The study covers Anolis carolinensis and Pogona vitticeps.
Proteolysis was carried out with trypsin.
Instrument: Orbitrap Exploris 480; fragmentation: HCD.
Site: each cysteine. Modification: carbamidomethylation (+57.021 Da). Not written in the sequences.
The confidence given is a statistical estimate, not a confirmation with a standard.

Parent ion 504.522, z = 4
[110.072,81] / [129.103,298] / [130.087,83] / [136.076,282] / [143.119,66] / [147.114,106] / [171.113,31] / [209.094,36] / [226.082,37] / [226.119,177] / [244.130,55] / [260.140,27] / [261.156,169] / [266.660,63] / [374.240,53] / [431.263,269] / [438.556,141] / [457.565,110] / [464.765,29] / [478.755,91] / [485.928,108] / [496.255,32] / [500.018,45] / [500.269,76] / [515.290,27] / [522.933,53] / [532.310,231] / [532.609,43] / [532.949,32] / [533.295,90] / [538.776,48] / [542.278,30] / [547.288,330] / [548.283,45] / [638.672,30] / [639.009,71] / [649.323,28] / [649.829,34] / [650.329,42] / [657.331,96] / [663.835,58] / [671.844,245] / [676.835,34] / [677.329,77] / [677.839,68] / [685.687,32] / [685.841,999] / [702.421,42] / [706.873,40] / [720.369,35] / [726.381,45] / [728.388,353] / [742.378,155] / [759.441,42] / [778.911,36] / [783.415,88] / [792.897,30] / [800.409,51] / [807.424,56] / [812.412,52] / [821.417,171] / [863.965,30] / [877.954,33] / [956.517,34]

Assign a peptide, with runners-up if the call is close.
TWRLNERHYGGLTGLNK
ID confidence: very high

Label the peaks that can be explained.
110.072 imm(H), 129.103 y1-H2O, 130.087 y1-NH3, 136.076 imm(Y), 143.119 GL-CO internal, 147.114 y1, 171.113 GL internal, 244.130 y2-NH3, 260.140 a2, 261.156 y2, 266.660 y5^2, 374.240 y3, 431.263 y4, 438.556 b10^3, 457.565 b11^3, 478.755 b7^2, 500.018 p-H2O^4, 500.269 p-NH3^4, 515.290 y5-NH3, 532.310 y5, 538.776 b8-NH3^2, 547.288 b8^2, 638.672 y16^3, 657.331 b10^2, 676.835 b11-H2O^2, 677.329 b11-NH3^2, 685.841 b11^2, 702.421 y7, 742.378 b12^2, 759.441 y8, 792.897 b13^2, 800.409 b6, 812.412 b14-H2O^2, 821.417 b14^2, 877.954 b15^2, 956.517 b7

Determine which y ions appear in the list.
y1, y2, y3, y4, y5, y7, y8 and y16.

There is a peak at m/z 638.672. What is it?
The peak at m/z 638.672 is assigned to y16^3, which represents the last 16 residues (WRLNERHYGGLTGLNK), charge 3+.

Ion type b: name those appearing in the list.
b6, b7, b8, b10, b11, b12, b13, b14 and b15.